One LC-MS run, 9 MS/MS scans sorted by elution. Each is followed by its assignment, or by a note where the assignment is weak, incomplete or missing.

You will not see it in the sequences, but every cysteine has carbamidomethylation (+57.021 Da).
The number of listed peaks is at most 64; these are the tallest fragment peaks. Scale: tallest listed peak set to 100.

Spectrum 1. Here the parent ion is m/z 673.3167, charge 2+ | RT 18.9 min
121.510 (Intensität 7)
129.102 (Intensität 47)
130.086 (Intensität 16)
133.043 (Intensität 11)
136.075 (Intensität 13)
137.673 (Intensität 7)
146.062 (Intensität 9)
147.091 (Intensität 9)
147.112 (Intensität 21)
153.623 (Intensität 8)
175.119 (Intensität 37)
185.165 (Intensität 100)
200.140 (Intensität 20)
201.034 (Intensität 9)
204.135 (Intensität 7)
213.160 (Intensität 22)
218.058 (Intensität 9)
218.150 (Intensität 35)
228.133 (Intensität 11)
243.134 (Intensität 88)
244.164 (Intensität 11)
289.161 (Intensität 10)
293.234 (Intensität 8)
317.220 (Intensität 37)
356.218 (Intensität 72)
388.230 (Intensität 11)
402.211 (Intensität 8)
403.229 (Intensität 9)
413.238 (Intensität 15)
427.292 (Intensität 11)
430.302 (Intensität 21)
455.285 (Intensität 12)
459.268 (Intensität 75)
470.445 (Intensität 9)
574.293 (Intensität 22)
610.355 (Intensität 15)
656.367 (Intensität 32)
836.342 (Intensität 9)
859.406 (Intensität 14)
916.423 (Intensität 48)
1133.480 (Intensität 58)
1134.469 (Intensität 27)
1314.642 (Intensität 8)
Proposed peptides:
1) VIGCGGGGNN(+0.98)AVNR (prob. 0.98)
Elemental formula: C52H88N20O20S | Calculated mass: 1344.6204 Da | Share of listed intensity explained: 40% | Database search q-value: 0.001
Peak identities: 133.043 [imm(C(cam))]; 175.119 [y_1+]; 185.165 [a_2+]; 213.160 [b_2+]; 289.161 [y_2+]; 388.230 [y_3+]; 459.268 [y_4+]; 574.293 [y_5+]; 859.406 [y_9+]; 916.423 [y_10+]; 1133.480 [y_12+]

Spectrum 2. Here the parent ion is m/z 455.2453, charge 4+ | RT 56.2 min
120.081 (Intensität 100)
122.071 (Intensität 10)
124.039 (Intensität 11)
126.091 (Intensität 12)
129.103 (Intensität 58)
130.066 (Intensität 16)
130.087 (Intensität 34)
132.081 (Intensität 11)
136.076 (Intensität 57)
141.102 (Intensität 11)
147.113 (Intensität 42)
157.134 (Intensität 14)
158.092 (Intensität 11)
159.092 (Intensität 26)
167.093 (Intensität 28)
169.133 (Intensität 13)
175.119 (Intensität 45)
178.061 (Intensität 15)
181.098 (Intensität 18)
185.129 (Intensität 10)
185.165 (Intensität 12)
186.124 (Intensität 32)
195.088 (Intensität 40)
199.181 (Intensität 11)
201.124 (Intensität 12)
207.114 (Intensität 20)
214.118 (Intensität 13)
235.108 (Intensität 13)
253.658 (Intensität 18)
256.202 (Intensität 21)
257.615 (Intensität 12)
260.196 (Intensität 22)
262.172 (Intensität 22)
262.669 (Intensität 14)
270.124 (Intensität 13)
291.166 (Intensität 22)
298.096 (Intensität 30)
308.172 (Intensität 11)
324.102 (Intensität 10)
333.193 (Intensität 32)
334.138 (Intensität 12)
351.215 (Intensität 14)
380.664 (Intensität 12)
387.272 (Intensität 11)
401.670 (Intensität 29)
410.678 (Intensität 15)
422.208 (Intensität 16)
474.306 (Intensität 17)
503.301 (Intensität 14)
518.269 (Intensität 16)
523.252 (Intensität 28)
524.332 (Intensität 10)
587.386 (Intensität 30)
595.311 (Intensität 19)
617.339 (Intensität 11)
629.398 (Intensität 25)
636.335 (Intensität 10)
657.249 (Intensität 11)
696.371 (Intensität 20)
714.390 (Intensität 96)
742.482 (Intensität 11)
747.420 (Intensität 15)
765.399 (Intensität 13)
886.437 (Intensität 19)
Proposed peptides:
1) VNVN(+0.98)GGAIALGHPVGASGAR (prob. 0.70)
Peak identities: 158.092 [y_1-NH3+]; 175.119 [y_1+]; 186.124 [a_2+]; 214.118 [b_2+]; 518.269 [y_6+]; 617.339 [y_7+]; 714.390 [y_8+]

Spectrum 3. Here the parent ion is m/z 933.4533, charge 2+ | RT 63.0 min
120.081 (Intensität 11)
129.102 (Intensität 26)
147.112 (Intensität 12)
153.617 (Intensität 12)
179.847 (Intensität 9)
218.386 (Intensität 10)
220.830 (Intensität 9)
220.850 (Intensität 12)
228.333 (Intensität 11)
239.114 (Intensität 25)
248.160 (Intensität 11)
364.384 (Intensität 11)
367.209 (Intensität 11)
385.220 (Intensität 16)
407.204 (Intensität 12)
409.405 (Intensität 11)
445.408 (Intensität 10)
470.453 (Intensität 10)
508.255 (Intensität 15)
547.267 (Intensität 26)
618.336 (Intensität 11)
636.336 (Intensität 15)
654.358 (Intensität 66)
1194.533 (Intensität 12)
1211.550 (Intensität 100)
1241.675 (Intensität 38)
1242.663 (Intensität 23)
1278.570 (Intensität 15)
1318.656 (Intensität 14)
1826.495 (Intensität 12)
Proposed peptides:
1) RGFADCIYLDPATHTK selected as M+1 (prob. 0.90)
Elemental formula: C82H125N23O25S | Calculated mass: 1863.8938 Da | Share of listed intensity explained: 65% | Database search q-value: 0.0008
Peak identities: 120.081 [imm(F)]; 129.102 [y_1-H2O+]; 147.112 [y_1+]; 239.114 [int(TH)]; 248.160 [y_2+]; 367.209 [y_3-H2O+]; 385.220 [y_3+]; 407.204 [int(PATH)]; 508.255 [int(PATHT)]; 547.267 [b_5+]; 636.336 [y_6-H2O+]; 654.358 [y_6+]; 1194.533 [b_10-NH3+]; 1211.550 [b_10+]; 1318.656 [y_11+]

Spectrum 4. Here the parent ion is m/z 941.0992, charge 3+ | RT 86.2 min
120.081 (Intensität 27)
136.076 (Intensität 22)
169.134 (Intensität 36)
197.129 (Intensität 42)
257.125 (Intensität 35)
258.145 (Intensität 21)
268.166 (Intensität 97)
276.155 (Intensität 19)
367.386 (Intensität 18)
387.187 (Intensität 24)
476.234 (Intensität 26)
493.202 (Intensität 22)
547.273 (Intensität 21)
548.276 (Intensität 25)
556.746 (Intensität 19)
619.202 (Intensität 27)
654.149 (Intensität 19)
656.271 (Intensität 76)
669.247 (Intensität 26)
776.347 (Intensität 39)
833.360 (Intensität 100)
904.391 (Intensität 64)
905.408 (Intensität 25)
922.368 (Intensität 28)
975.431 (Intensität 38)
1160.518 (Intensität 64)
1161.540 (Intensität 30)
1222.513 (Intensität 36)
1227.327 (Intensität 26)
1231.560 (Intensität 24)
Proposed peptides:
1) ACEEEFGVSAAAPVAVAGGAAAGGGDAAEEK selected as M+2 (prob. 0.90)
Elemental formula: C117H183N33O46S | Calculated mass: 2818.2716 Da | Share of listed intensity explained: 74% | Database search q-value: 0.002
Peak identities: 120.081 [imm(F)]; 169.134 [int(PV-CO)]; 197.129 [int(PV)]; 257.125 [int(AGGA)]; 258.145 [y_2-H2O+]; 268.166 [int(APV)]; 276.155 [y_2+]; 387.187 [y_3-H2O+]; 476.234 [y_4+]; 547.273 [y_5+]; 548.276 [y_5+ M+1]; 619.202 [b_5+]; 776.347 [y_8+]; 833.360 [y_9+]; 904.391 [y_10+]; 922.368 [b_8+]; 975.431 [y_11+]; 1160.518 [y_14+]; 1222.513 [b_12+]; 1231.560 [y_15+]

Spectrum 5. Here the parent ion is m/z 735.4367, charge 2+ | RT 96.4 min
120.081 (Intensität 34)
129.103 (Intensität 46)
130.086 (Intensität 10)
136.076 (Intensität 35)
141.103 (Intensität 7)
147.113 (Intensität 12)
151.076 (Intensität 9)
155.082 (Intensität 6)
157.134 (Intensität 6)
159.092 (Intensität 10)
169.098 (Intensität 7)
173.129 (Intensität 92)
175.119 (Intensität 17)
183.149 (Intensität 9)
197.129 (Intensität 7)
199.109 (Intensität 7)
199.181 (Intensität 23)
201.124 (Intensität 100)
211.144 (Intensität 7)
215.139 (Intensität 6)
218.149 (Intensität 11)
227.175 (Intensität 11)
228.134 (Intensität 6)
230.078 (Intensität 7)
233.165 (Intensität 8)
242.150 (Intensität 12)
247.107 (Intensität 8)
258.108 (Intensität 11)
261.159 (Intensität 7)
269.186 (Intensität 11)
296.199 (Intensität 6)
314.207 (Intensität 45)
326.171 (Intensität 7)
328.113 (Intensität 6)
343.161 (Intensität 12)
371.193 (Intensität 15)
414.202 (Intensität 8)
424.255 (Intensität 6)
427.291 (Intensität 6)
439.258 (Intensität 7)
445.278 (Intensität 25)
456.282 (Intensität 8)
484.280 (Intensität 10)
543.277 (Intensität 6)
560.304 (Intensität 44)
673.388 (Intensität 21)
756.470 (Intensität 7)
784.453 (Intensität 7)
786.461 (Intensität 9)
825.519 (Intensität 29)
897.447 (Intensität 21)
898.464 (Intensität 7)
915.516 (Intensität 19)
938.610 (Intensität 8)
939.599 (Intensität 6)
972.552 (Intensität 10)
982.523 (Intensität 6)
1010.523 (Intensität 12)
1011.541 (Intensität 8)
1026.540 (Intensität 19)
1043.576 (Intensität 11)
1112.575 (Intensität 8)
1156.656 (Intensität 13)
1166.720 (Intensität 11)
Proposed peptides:
1) TVIIQELIN(+0.98)NIAK (prob. 0.85)
Elemental formula: C66H116N16O21 | Calculated mass: 1468.8501 Da | Share of listed intensity explained: 60% | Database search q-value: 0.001
Peak identities: 129.103 [y_1-H2O+]; 130.086 [y_1-NH3+]; 147.113 [y_1+]; 173.129 [a_2+]; 199.181 [int(II-CO)]; 201.124 [b_2+]; 218.149 [y_2+]; 227.175 [int(II)]; 228.134 [int(NI)]; 230.078 [int(N(+0.98)N)]; 242.150 [int(IQ)]; 258.108 [int(QE)]; 296.199 [b_3-H2O+]; 314.207 [b_3+]; 343.161 [int(IN(+0.98)N)]; 371.193 [int(IQE)]; 427.291 [b_4+]; 445.278 [y_4+]; 484.280 [int(IIQE)]; 543.277 [y_5-NH3+]; 560.304 [y_5+]; 673.388 [y_6+]; 915.516 [y_8+]; 1026.540 [y_9-NH3+]; 1043.576 [y_9+]; 1156.656 [y_10+]

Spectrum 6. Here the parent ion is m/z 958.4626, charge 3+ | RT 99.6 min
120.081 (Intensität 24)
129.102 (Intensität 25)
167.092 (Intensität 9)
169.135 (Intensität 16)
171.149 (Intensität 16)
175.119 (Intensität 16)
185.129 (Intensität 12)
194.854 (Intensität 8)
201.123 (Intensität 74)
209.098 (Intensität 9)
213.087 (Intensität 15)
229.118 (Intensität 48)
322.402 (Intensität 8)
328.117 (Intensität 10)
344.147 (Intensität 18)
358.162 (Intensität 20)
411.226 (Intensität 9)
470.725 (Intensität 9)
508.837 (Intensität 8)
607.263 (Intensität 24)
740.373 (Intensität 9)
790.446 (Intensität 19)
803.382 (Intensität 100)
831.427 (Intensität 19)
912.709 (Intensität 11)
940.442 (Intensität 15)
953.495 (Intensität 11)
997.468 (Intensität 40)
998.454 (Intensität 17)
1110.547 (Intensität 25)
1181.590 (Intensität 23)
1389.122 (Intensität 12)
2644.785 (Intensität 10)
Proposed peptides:
1) DLEFDMSKVNVN(+0.98)GGAIALGHPVGCSGAR selected as M+1 (prob. 0.75)
2) DLEFDMSKVNVNGGAIALGHPVGCSGAR selected as M+2 (prob. 0.10)
3) DLEFDMSKVN(+0.98)VNGGAIALGHPVGCSGAR selected as M+1 (prob. 0.05)
Either deamidation, or the instrument picked a heavier isotope.
Peak identities under the best match: 120.081 [imm(F)]; 175.119 [y_1+]; 185.129 [int(AI)]; 201.123 [a_2+]; 229.118 [b_2+]; 358.162 [b_3+]; 470.725 [y_9++]; 607.263 [y_6+]; 740.373 [y_16++]; 803.382 [y_8+]; 940.442 [y_9+]; 997.468 [y_10+]; 1110.547 [y_11+]; 1181.590 [y_12+]

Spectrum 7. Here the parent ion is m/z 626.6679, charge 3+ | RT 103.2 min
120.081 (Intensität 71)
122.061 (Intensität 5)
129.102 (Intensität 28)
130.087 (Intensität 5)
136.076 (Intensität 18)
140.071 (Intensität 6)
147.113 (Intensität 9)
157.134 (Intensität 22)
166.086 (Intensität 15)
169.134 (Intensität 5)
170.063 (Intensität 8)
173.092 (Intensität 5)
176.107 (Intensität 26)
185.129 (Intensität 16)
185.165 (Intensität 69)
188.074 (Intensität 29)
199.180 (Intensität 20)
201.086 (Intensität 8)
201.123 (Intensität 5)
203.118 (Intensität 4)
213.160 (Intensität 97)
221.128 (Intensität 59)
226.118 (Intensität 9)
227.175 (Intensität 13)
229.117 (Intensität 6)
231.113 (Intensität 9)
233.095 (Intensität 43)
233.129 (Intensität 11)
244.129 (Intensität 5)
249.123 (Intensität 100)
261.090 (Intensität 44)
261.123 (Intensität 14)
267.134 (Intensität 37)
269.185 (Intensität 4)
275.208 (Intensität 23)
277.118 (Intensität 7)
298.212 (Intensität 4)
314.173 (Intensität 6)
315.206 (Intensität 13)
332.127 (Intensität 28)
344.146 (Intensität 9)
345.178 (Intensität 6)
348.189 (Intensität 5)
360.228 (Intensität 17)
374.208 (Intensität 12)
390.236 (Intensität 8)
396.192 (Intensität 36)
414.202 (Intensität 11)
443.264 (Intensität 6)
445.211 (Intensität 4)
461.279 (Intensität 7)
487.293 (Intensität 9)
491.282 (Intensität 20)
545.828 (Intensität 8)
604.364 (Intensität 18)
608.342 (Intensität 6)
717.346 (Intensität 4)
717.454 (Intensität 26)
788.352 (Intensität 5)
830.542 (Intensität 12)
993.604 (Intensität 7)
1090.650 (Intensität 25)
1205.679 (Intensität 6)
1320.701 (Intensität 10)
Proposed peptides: unidentified

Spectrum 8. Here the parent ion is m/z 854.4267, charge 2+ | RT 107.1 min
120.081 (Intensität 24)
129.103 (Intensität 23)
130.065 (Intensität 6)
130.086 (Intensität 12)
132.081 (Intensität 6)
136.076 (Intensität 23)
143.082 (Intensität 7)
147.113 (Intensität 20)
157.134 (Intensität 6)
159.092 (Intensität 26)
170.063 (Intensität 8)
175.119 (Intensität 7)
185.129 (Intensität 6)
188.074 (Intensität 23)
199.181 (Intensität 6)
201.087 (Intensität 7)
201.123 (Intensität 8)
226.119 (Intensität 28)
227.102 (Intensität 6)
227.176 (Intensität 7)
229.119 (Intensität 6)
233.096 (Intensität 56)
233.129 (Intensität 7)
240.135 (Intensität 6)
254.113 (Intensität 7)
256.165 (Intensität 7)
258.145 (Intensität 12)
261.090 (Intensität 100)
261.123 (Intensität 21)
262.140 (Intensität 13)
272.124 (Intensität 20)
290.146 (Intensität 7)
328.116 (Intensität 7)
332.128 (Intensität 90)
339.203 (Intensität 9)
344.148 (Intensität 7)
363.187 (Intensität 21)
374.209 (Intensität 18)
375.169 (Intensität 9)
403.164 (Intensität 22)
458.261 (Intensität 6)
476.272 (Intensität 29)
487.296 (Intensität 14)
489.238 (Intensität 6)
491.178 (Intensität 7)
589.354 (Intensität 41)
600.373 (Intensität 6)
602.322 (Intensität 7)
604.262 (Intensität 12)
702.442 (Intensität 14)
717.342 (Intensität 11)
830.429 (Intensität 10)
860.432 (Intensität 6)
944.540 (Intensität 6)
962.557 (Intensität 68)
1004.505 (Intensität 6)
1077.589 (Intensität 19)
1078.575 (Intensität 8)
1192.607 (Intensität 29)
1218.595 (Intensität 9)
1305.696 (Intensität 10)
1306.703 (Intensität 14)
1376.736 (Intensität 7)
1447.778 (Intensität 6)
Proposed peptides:
1) MEAALDDPYILITDK (prob. 0.75)
Peak identities: 129.103 [y_1-H2O+]; 130.086 [y_1-NH3+]; 136.076 [imm(Y)]; 143.082 [int(AA)]; 147.113 [y_1+]; 157.134 [int(AL-CO)]; 185.129 [int(AL)]; 199.181 [int(IL-CO)]; 201.087 [int(EA)]; 201.123 [int(LD-CO)]; 227.176 [int(IL)]; 229.119 [int(LD)]; 233.096 [a_2+]; 233.129 [int(PY-CO)]; 254.113 [int(EAA-H2O)]; 256.165 [int(AAL)]; 261.090 [b_2+]; 261.123 [int(PY)]; 262.140 [y_2+]; 272.124 [int(EAA)]; 328.116 [int(DDP)]; 332.128 [b_3+]; 344.148 [int(LDD)]; 363.187 [y_3+]; 374.209 [int(PYI)]; 375.169 [a_4+]; 403.164 [b_4+]; 458.261 [y_4-H2O+]; 476.272 [y_4+]; 489.238 [int(DPYI)]; 491.178 [int(DDPY)]; 589.354 [y_5+]; 600.373 [int(PYILI)]; 702.442 [y_6+]; 944.540 [y_8-H2O+]; 962.557 [y_8+]; 1077.589 [y_9+]; 1192.607 [y_10+]; 1305.696 [y_11+]; 1306.703 [y_11+ M+1]; 1376.736 [y_12+]; 1447.778 [y_13+]

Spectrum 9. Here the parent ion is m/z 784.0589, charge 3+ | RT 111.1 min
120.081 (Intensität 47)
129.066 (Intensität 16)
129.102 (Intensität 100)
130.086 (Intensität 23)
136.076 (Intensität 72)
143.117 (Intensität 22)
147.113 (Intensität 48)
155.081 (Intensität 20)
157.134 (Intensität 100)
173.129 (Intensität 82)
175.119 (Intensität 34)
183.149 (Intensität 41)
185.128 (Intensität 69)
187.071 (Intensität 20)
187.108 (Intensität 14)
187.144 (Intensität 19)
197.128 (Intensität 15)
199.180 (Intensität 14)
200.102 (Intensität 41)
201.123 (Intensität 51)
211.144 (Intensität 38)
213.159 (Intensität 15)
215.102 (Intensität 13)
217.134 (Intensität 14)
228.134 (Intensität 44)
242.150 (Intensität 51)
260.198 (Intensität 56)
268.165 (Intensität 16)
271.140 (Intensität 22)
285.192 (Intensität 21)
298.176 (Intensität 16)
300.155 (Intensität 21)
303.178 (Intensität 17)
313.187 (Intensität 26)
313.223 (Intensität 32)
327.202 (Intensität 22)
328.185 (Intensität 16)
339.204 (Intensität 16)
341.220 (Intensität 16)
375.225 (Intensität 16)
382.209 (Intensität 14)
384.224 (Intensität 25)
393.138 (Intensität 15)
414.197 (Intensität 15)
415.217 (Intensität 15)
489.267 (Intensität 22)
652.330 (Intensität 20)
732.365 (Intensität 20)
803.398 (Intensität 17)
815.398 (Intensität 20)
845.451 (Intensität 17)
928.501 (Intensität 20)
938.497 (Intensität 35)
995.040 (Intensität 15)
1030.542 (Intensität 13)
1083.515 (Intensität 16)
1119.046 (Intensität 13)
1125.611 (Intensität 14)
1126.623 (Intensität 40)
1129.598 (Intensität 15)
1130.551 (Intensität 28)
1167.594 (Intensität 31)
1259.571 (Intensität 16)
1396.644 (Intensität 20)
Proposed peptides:
1) IAGAALDVIEHESDLYYNDLK selected as M+1 (prob. 0.99)
Elemental formula: C105H161N25O36 | Calculated mass: 2348.1536 Da | Share of listed intensity explained: 45% | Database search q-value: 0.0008
Peak identities: 129.102 [y_1-H2O+]; 130.086 [y_1-NH3+]; 136.076 [imm(Y)]; 147.113 [y_1+]; 157.134 [a_2+]; 185.128 [b_2+]; 200.102 [int(AGA)]; 242.150 [b_3+]; 260.198 [y_2+]; 271.140 [int(AGAA)]; 285.192 [a_4+]; 300.155 [int(ALD)]; 313.187 [b_4+]; 328.185 [int(LDV)]; 375.225 [y_3+]; 384.224 [b_5+]; 393.138 [int(YND)]; 489.267 [y_4+]; 652.330 [y_5+]; 815.398 [y_6+]; 1259.571 [y_10+]; 1396.644 [y_11+]

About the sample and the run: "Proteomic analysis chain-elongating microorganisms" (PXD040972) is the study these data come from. The peptides come from proteins digested with trypsin. Fragment spectra were generated by HCD and measured on Q Exactive.